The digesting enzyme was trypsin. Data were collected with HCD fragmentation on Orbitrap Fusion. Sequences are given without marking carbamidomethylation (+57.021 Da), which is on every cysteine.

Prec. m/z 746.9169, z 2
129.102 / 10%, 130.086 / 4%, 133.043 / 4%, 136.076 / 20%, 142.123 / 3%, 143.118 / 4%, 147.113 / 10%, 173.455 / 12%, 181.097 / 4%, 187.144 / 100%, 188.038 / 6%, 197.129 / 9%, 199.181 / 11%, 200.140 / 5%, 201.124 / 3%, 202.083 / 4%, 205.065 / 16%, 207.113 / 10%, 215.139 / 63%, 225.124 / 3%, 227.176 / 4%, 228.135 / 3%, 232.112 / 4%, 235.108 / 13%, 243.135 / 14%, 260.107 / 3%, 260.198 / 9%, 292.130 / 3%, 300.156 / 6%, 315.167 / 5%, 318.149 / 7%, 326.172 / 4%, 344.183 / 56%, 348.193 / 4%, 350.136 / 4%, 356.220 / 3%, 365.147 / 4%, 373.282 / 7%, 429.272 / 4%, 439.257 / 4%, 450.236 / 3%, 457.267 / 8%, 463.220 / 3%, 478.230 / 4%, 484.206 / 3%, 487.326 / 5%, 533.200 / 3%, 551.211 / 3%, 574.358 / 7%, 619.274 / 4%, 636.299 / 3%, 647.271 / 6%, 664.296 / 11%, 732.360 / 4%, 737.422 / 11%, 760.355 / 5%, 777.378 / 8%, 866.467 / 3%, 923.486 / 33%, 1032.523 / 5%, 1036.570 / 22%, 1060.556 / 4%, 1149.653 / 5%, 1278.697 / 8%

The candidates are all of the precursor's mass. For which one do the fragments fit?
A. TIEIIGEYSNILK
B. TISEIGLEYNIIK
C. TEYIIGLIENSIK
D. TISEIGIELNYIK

Which one? A, TIEIIGEYSNILK.

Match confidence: firm
Fragment ions: 129.102 (y1-H2O), 130.086 (y1-NH3), 136.076 (imm. Y), 147.113 (y1), 187.144 (a2), 197.129 (b2-H2O), 199.181 (int(II-CO)), 200.140 (int(NI-CO)), 202.083 (int(SN)), 215.139 (b2), 225.124 (int(IE-H2O)), 227.176 (int(II)), 228.135 (int(NI)), 243.135 (int(IE)), 260.198 (y2), 300.156 (int(IGE)), 315.167 (int(SNI)), 326.172 (b3-H2O), 344.183 (b3), 350.136 (int(GEY)), 356.220 (int(IEI)), 365.147 (int(YSN)), 373.282 (y3), 429.272 (a4), 439.257 (b4-H2O), 457.267 (b4), 463.220 (int(IGEY)), 478.230 (int(YSNI)), 487.326 (y4), 574.358 (y5), 737.422 (y6), 866.467 (y7), 923.486 (y8), 1036.570 (y9), 1149.653 (y10), 1278.697 (y11)